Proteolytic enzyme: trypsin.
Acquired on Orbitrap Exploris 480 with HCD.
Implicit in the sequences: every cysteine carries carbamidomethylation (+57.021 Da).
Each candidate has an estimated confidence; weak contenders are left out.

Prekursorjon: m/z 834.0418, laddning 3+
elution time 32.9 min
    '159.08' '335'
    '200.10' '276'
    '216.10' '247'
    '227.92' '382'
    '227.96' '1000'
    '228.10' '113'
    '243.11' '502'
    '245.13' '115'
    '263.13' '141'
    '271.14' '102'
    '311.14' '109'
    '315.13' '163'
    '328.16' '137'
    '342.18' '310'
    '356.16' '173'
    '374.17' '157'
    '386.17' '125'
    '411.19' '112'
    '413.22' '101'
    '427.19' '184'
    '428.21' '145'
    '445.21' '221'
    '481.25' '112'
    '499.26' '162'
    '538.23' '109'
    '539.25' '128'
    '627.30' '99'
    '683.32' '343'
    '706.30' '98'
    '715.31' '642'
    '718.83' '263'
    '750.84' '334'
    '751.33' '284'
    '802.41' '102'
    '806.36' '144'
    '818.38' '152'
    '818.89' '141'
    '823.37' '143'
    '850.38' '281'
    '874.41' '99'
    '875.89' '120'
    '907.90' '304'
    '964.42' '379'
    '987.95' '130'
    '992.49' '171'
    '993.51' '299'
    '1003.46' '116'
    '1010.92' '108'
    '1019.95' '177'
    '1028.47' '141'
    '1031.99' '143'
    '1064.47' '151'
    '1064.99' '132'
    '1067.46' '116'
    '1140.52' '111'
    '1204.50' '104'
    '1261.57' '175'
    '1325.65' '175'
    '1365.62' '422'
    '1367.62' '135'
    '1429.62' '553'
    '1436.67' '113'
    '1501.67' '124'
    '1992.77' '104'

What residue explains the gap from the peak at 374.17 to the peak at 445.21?
Subtraction gives 71.04, which matches the residue mass of alanine (A) (71.04).

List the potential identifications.
TGSQAQLDAQAPAGHEDWEM[Oxidation]VSR
Conf.: 99%

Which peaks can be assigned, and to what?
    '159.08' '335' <b2>
    '200.10' '276' <unassigned>
    '216.10' '247' <unassigned>
    '227.92' '382' <unassigned>
    '227.96' '1000' <unassigned>
    '228.10' '113' <b3-H2O>
    '243.11' '502' <unassigned>
    '245.13' '115' <y2-NH3>
    '263.13' '141' <unassigned>
    '271.14' '102' <int(AQA)>
    '311.14' '109' <unassigned>
    '315.13' '163' <int(DAQ)>
    '328.16' '137' <int(QAQ)>
    '342.18' '310' <unassigned>
    '356.16' '173' <b4-H2O>
    '374.17' '157' <b4>
    '386.17' '125' <int(DAQA)>
    '411.19' '112' <unassigned>
    '413.22' '101' <unassigned>
    '427.19' '184' <b5-H2O>
    '428.21' '145' <int(AQLD)>
    '445.21' '221' <b5>
    '481.25' '112' <unassigned>
    '499.26' '162' <unassigned>
    '538.23' '109' <unassigned>
    '539.25' '128' <unassigned>
    '627.30' '99' <unassigned>
    '683.32' '343' <y12-CH4SO^2>
    '706.30' '98' <y12-H2O^2>
    '715.31' '642' <y12^2>
    '718.83' '263' <y13-CH4SO^2>
    '750.84' '334' <y13^2>
    '751.33' '284' <unassigned>
    '802.41' '102' <unassigned>
    '806.36' '144' <y6-NH3>
    '818.38' '152' <y15-CH4SO^2>
    '818.89' '141' <unassigned>
    '823.37' '143' <y6>
    '850.38' '281' <y15^2>
    '874.41' '99' <unassigned>
    '875.89' '120' <y16-CH4SO^2>
    '907.90' '304' <y16^2>
    '964.42' '379' <y17^2>
    '987.95' '130' <b19-H2O^2>
    '992.49' '171' <unassigned>
    '993.51' '299' <unassigned>
    '1003.46' '116' <unassigned>
    '1010.92' '108' <unassigned>
    '1019.95' '177' <y18-NH3^2>
    '1028.47' '141' <y18^2>
    '1031.99' '143' <unassigned>
    '1064.47' '151' <unassigned>
    '1064.99' '132' <unassigned>
    '1067.46' '116' <y8>
    '1140.52' '111' <unassigned>
    '1204.50' '104' <y9>
    '1261.57' '175' <unassigned>
    '1325.65' '175' <unassigned>
    '1365.62' '422' <y12-CH4SO>
    '1367.62' '135' <unassigned>
    '1429.62' '553' <y12>
    '1436.67' '113' <unassigned>
    '1501.67' '124' <unassigned>
    '1992.77' '104' <unassigned>

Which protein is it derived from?
Starch-binding domain-containing protein 1 (Stbd1, A0AAX6PBR9, Heterocephalus glaber), residues 109 to 131 (not unique: other genes encoding it, 1).

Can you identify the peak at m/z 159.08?
m/z 159.08 is identified as b2, representing the first 2 residues (TG), charge 1+.